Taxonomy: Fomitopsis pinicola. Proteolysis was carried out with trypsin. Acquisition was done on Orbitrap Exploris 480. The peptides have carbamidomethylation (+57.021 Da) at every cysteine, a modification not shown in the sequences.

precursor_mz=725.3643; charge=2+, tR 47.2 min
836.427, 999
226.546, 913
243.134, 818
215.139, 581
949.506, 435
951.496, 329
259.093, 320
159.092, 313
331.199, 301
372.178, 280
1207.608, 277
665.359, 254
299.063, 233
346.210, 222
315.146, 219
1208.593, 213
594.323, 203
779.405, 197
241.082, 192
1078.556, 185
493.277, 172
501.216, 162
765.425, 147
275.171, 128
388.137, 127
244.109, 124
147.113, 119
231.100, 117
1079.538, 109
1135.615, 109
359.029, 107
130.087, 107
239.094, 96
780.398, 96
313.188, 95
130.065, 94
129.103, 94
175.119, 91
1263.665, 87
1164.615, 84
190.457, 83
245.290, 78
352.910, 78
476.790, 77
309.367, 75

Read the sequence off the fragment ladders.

Precursor m/z = 725.3643, charge = 2+, neutral mass = 1448.714 Da.

From a start of water plus a proton (19.018), the y ions read from the C-terminal end:
y1 147.113: +128.095 = K
y(n) 275.171: +128.058 = a gap that may be Q, or A + G (this step gives no order)
y(n) 346.210: +71.039 = A
y(n) 493.277: +147.067 = F
y(n) 594.323: +101.046 = T
y(n) 665.359: +71.036 = A
y(n) 779.405: +114.046 = N
y(n) 836.427: +57.022 = G
y(n) 949.506: +113.079 = L/I
y(n) 1078.556: +129.050 = E
y(n) 1207.608: +129.052 = E
What is left from the last y ion to MH+: 242.11 = a gap that may be E + L/I, or N + Q (this step gives no order)

b ladder, read from the N-terminal end, beginning with a proton (1.007):
b2 243.134: +242.127 = a gap that may be E + L/I, or K + N (this step gives no order)
b3 372.178: +129.044 = E
b4 501.216: +129.038 = E

These singly charged ions give only part of the sequence: [gap 242.127]EELGNATFA[gap 128.058]K. Each L may be isoleucine.

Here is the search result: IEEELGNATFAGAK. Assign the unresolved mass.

IE weighs 242.127, for the gap of 242.127.
GA weighs 128.059, for the gap of 128.058.
The whole peptide comes to 1448.715 Da, against 1448.714 measured.

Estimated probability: 0.99
Matched peaks:
ion	m/z
y_9	836.43
b_2	243.13
a_2	215.14
y_10	949.51
int(EE)	259.09
b_3	372.18
y_12	1207.61
y_7	665.36
y_4	346.21
y_6	594.32
y_8	779.41
int(EE-H2O)	241.08
y_11	1078.56
y_5	493.28
b_4	501.22
y_3	275.17
int(EEE)	388.14
y_1	147.11
y_1-NH3	130.09
y_1-H2O	129.10